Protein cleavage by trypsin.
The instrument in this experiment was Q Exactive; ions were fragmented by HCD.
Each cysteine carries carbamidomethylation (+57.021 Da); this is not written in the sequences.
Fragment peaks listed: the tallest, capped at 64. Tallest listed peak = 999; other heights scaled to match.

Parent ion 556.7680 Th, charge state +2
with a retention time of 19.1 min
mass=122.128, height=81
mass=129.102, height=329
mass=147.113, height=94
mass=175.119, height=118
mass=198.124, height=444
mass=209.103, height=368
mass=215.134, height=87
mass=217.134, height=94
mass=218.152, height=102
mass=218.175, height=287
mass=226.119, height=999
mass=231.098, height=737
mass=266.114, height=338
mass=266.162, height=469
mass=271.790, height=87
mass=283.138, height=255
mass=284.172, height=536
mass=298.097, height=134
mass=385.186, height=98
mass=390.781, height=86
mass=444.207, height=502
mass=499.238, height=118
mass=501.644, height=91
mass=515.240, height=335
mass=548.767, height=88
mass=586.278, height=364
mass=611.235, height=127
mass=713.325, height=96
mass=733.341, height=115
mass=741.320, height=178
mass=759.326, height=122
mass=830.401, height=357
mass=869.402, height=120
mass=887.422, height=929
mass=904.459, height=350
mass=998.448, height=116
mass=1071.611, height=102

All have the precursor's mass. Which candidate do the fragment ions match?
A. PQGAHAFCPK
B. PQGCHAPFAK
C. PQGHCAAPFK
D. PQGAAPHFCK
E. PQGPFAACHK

Option E. Matches among the b and y ions: 6 for A, 7 for B, 6 for C, 6 for D and 10 for E.

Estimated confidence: very strong, 99%
Annotated peaks: y1 = 147.113, y2 = 284.172, y3 = 444.207, y4 = 515.240, y5 = 586.278, y6 = 733.341, y7 = 830.401, y8 = 887.422, b2 = 226.119, b3 = 283.138, y1-H2O = 129.102, y2-H2O = 266.162, y9-NH3 = 998.448, b3-NH3 = 266.114, a2 = 198.124, int CH = 298.097